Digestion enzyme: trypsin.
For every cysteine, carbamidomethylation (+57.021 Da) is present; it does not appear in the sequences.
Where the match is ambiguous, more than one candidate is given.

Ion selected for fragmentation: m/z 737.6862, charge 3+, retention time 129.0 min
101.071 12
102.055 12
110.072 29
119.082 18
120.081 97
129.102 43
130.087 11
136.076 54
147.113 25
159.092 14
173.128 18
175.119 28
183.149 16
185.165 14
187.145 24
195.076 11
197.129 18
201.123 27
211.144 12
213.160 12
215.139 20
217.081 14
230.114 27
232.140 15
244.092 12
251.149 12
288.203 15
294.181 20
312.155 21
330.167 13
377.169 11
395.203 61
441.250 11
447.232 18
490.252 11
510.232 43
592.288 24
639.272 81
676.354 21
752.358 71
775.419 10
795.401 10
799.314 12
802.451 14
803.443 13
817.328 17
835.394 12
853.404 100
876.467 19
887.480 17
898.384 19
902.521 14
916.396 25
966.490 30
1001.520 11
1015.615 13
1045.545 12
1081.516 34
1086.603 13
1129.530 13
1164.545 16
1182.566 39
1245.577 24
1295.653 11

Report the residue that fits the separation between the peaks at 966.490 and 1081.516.
They sit 115.026 apart, and that matches aspartate (D) (residue mass 115.027).

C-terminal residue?
The residue is arginine (R).

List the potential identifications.
1. GGSDNDASLVITDLTLEDYGR (0.99)

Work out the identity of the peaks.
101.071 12 ?
102.055 12 imm. E
110.072 29 ?
119.082 18 ?
120.081 97 ?
129.102 43 ?
130.087 11 ?
136.076 54 imm. Y
147.113 25 ?
159.092 14 ?
173.128 18 int SL-CO
175.119 28 y1
183.149 16 ?
185.165 14 int LV-CO
187.145 24 int IT-CO
195.076 11 ?
197.129 18 int IT-H2O
201.123 27 int SL
211.144 12 ?
213.160 12 int LV
215.139 20 int IT
217.081 14 int TD
230.114 27 ?
232.140 15 y2
244.092 12 ?
251.149 12 ?
288.203 15 ?
294.181 20 ?
312.155 21 int ITD-H2O
330.167 13 int ITD
377.169 11 ?
395.203 61 y3
441.250 11 ?
447.232 18 ?
490.252 11 ?
510.232 43 y4
592.288 24 ?
639.272 81 y5
676.354 21 ?
752.358 71 y6
775.419 10 ?
795.401 10 ?
799.314 12 b9-H2O
802.451 14 ?
803.443 13 ?
817.328 17 b9
835.394 12 y7-H2O
853.404 100 y7
876.467 19 ?
887.480 17 ?
898.384 19 b10-H2O
902.521 14 ?
916.396 25 b10
966.490 30 y8
1001.520 11 ?
1015.615 13 ?
1045.545 12 ?
1081.516 34 y9
1086.603 13 ?
1129.530 13 ?
1164.545 16 y10-H2O
1182.566 39 y10
1245.577 24 ?
1295.653 11 y11

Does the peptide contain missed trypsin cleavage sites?
It has none.

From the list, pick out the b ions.
b9 and b10.

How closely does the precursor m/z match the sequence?
Calculated m/z 737.6852 implies an error of +1.3 ppm.